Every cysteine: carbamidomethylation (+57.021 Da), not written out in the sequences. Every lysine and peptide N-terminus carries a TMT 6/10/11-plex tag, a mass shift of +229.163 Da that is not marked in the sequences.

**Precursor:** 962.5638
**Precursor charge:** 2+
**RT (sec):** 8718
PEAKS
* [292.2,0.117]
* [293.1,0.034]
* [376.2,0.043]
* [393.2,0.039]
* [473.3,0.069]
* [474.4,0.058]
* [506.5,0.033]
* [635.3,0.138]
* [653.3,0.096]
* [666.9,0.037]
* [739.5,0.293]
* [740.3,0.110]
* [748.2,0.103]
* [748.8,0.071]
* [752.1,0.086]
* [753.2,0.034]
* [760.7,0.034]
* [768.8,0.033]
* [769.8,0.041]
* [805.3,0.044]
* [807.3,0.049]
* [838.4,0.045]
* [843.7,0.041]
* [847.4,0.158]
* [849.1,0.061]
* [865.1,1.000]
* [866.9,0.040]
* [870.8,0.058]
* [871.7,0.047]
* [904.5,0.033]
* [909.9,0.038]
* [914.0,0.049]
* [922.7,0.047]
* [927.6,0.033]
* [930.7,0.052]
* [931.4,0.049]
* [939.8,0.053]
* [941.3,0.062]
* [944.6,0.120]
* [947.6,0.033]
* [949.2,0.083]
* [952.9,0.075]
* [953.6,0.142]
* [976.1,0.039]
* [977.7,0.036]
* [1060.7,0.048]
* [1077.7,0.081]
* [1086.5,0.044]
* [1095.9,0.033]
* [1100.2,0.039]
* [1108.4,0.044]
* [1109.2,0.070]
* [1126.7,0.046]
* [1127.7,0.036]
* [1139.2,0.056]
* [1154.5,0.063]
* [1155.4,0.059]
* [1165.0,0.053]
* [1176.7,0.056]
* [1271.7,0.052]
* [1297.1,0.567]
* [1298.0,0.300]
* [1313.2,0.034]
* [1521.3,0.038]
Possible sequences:
1) YLELVDPLVYNK | secure, 99%
Chemical formula: C86[13C]8H148N16[15N]2O24
Precursor mass error: +0.4 ppm
Matched intensity: 38%
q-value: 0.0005
Taxon: Paratrimastix pyriformis
Neutral mass: 1923.113 Da
Specificity: one end was not made by the enzyme
Stretches of unproven order: L2-E3, D6-P7, Y10-N11
Annotation:
376.2	y_1
393.2	b_1
635.3	b_3
653.3	y_3
748.2	b_4
752.1	y_4
753.2	y_4+i
847.4	b_5
865.1	y_5
944.6	b_6-18 or y_6-18
953.6	prec-18(2+)
1077.7	y_7
1154.5	b_8-18
1176.7	y_8

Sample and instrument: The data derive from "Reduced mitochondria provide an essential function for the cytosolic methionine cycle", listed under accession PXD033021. The biological material was derived from Paratrimastix pyriformis. Recorded for this sample: material: cells; tmt channels: differential centrifugation subcellular fractions (LOPIT). For digestion, trypsin was used. Recorded with CID fragmentation (instrument: Orbitrap Fusion). Fragment tolerance: 0.5 m/z.